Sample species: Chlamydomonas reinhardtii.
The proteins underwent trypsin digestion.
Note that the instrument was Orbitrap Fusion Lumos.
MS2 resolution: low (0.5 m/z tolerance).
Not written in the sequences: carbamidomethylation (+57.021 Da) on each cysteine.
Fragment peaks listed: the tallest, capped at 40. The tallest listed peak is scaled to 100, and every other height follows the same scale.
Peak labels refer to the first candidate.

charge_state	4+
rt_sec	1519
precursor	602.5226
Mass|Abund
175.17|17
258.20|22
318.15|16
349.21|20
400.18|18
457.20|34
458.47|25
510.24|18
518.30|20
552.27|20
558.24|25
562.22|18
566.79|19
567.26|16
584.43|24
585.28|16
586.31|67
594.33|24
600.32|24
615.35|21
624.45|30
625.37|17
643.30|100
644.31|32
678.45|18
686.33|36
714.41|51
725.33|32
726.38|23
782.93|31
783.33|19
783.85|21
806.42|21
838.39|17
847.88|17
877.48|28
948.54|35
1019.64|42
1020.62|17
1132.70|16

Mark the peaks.
mz,ion
349.21,y3
175.17,y3(2+)
678.45,y6
806.42,y7
877.48,y8
948.54,y9
1019.64,y10
510.24,y10(2+)
1132.70,y11
566.79,y11(2+)
624.45,y12(2+)
725.33,y14(2+)
782.93,y15(2+)
847.88,y16(2+)
400.18,b4
457.20,b5
586.31,b6
643.30,b7
714.41,b8
838.39,y16-H2O(2+)
615.35,a7 or y12-H2O(2+)
644.31,b7+i
1020.62,y10+i

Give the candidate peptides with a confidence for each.
RGGEGEGAEDSDDIAAAKEAEAMK (0.99)

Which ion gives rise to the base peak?
The ion at m/z 643.30 is b7, corresponding to the first 7 residues (RGGEGEG), charge 1+.